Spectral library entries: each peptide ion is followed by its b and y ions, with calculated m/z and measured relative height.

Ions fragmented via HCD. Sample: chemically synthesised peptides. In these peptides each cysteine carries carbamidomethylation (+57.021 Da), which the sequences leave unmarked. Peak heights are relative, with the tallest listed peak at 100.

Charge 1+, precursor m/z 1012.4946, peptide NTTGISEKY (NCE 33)
216.10 53 b2
310.18 82 y2
374.17 80 b4
439.22 15 y3
487.25 32 b5
526.25 100 y4
574.28 17 b6
639.33 15 y5
696.36 40 y6
703.33 14 b7
797.40 36 y7
898.45 15 y8

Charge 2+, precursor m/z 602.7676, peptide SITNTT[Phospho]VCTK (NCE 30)
147.11 45 y1
201.12 77 b2
248.16 13 y2
302.17 21 b3
408.19 60 y3
452.19 6 y7²⁺
502.71 20 y8²⁺
507.26 27 y4
517.26 6 b5
688.27 7 y5
789.32 24 y6
903.36 33 y7
1004.41 100 y8

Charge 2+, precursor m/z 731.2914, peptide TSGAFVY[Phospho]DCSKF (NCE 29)
189.09 14 b2
246.11 29 b3
317.15 32 b4
464.21 12 b5
541.24 8 y4
563.28 6 b6
573.22 22 y8²⁺
656.27 8 y5
899.30 100 y6
998.37 88 y7
1145.44 98 y8
1216.47 12 y9
1273.50 50 y10

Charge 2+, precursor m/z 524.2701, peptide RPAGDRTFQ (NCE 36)
147.08 37 y1
294.14 13 y2
327.18 12 b6²⁺
377.70 10 b7²⁺
446.22 19 y8²⁺
451.24 18 b8²⁺
497.25 28 b5
551.29 24 y4
723.34 13 y6
794.38 25 y7
891.43 100 y8